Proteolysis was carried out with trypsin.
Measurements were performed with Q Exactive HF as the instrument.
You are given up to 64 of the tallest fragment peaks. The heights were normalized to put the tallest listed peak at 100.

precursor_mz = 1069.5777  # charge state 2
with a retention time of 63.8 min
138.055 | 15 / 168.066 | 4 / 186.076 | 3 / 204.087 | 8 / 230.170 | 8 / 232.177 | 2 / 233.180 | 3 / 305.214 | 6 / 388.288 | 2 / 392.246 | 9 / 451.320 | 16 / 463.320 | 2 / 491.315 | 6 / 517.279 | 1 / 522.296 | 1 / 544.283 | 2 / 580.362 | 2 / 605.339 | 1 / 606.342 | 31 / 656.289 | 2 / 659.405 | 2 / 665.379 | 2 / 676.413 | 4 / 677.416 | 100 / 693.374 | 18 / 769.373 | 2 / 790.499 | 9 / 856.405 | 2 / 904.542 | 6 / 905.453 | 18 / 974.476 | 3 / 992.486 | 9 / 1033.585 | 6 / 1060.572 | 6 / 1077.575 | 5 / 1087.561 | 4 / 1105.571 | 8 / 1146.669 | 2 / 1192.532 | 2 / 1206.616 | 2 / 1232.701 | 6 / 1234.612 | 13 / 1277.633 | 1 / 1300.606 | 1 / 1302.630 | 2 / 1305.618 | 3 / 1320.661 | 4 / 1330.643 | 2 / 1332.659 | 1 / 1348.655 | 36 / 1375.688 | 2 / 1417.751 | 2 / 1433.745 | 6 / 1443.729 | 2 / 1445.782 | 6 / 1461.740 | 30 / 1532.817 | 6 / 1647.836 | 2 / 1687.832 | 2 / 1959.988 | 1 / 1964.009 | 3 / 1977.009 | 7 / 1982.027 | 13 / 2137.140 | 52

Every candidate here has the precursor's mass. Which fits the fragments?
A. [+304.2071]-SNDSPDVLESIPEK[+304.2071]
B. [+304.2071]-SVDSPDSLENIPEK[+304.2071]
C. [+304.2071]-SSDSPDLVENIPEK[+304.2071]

B, namely [+304.2071]-SVDSPDSLENIPEK[+304.2071]. Number of matched b and y ions: 8 for A, 21 for B and 12 for C.

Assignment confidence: 0.99
Labelled peaks: [(451.320, "y1"), (580.362, "y2"), (677.416, "y3"), (790.499, "y4"), (904.542, "y5"), (1033.585, "y6"), (1146.669, "y7"), (1445.782, "y10"), (1532.817, "y11"), (1647.836, "y12"), (392.246, "b1"), (491.315, "b2"), (606.342, "b3"), (693.374, "b4"), (905.453, "b6"), (992.486, "b7"), (1105.571, "b8"), (1234.612, "b9"), (1348.655, "b10"), (1461.740, "b11"), (1687.832, "b13"), (659.405, "y3-H2O"), (974.476, "b7-H2O"), (1087.561, "b8-H2O"), (1330.643, "b10-H2O"), (1443.729, "b11-H2O"), (463.320, "a2"), (665.379, "a4"), (1077.575, "a8"), (1206.616, "a9"), (1320.661, "a10"), (1433.745, "a11"), (1060.572, "p-H2O^2+"), (656.289, "internal PDSLEN"), (305.214, "whole tag")]